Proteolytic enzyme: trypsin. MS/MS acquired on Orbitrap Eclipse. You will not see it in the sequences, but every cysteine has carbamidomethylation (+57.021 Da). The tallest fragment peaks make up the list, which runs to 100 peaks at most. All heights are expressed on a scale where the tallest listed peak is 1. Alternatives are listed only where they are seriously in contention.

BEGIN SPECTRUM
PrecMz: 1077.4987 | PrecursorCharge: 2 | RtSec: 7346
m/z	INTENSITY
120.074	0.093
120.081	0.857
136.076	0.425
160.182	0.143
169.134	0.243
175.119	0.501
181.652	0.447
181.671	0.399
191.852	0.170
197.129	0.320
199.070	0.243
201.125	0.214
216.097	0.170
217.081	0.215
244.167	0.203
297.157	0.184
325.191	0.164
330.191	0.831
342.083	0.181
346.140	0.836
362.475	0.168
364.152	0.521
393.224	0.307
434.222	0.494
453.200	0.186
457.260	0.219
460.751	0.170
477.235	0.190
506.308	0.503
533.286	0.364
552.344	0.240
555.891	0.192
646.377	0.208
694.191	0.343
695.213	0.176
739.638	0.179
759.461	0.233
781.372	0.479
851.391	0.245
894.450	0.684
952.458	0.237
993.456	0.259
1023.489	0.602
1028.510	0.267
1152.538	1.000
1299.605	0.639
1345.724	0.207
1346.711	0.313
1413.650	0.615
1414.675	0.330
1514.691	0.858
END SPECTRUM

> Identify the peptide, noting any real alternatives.
ESFLYTNFEELCDIFAR
Probability: 99%

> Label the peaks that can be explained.
120.08 [Imm-F], 136.08 [Imm-Y], 175.12 [y1], 199.07 [b2-H2O], 216.10 [internal-TN], 217.08 [b2], 346.14 [b3-H2O], 364.15 [b3], 393.22 [y3], 477.24 [b4], 506.31 [y4], 781.37 [y6], 894.45 [y7], 1023.49 [y8], 1152.54 [y9], 1299.61 [y10], 1413.65 [y11], 1514.69 [y12]

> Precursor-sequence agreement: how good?
The deviation from the calculated m/z of 1077.4961 is +2.5 ppm.

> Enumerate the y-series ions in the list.
y1, y3, y4, y6, y7, y8, y9, y10, y11 and y12.